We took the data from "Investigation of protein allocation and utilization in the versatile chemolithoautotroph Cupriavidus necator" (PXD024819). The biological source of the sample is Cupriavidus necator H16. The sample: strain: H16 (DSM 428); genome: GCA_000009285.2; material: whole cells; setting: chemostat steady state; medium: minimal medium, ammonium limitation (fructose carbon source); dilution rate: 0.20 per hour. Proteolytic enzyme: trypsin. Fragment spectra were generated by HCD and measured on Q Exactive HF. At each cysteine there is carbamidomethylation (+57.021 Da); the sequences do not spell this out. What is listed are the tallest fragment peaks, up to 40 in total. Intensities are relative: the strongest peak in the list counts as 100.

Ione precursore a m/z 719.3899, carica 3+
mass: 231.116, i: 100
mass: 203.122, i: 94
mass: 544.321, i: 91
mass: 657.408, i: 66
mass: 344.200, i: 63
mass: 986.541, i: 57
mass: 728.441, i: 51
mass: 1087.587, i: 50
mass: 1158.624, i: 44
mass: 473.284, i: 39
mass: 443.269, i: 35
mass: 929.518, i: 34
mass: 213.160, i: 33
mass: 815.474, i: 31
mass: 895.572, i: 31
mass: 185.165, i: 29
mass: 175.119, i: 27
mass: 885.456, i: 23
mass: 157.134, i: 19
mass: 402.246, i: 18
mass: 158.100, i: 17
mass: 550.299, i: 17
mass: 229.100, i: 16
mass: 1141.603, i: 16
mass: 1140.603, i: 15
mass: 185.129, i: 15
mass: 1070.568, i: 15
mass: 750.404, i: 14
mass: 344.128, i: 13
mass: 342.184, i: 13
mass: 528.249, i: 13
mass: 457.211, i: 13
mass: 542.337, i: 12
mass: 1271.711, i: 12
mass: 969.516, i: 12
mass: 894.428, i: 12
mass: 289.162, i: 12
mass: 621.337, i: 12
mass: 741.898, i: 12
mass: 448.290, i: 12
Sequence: MVIVVDPMLATGNSAIAALNR
ID confidence: high
PTMs: none
Calculated monoisotopic mass: 2155.1493 Da
Share of listed intensity explained: 91%
Backbone bonds with an ion: 18 of 20
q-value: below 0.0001
From protein: Uracil phosphoribosyltransferase (upp, A0AAE5ZLC1)
Position in protein: 145-165
Observed mass: 2155.148 Da
Annotated peaks:
mass: 231.116, i: 100, label: b2
mass: 203.122, i: 94, label: a2
mass: 544.321, i: 91, label: y5
mass: 657.408, i: 66, label: y6
mass: 344.200, i: 63, label: b3
mass: 986.541, i: 57, label: y10
mass: 728.441, i: 51, label: y7
mass: 1087.587, i: 50, label: y11
mass: 1158.624, i: 44, label: y12
mass: 473.284, i: 39, label: y4
mass: 443.269, i: 35, label: b4
mass: 929.518, i: 34, label: y9
mass: 213.160, i: 33, label: int. VI
mass: 815.474, i: 31, label: y8
mass: 895.572, i: 31, label: none
mass: 185.165, i: 29, label: int. VI-CO
mass: 175.119, i: 27, label: y1
mass: 885.456, i: 23, label: b8
mass: 157.134, i: 19, label: int. LA-CO
mass: 402.246, i: 18, label: y3
mass: 158.100, i: 17, label: none
mass: 550.299, i: 17, label: none
mass: 229.100, i: 16, label: int. PM
mass: 1141.603, i: 16, label: y12-NH3
mass: 1140.603, i: 15, label: y12-H2O
mass: 185.129, i: 15, label: int. LA
mass: 1070.568, i: 15, label: y11-NH3
mass: 750.404, i: 14, label: y15(2+)
mass: 344.128, i: 13, label: int. DPM
mass: 342.184, i: 13, label: int. PML
mass: 528.249, i: 13, label: none
mass: 457.211, i: 13, label: int. DPML
mass: 542.337, i: 12, label: b5
mass: 1271.711, i: 12, label: y13
mass: 969.516, i: 12, label: y10-NH3
mass: 894.428, i: 12, label: none
mass: 289.162, i: 12, label: y2
mass: 621.337, i: 12, label: none
mass: 741.898, i: 12, label: y15-NH3(2+)
mass: 448.290, i: 12, label: none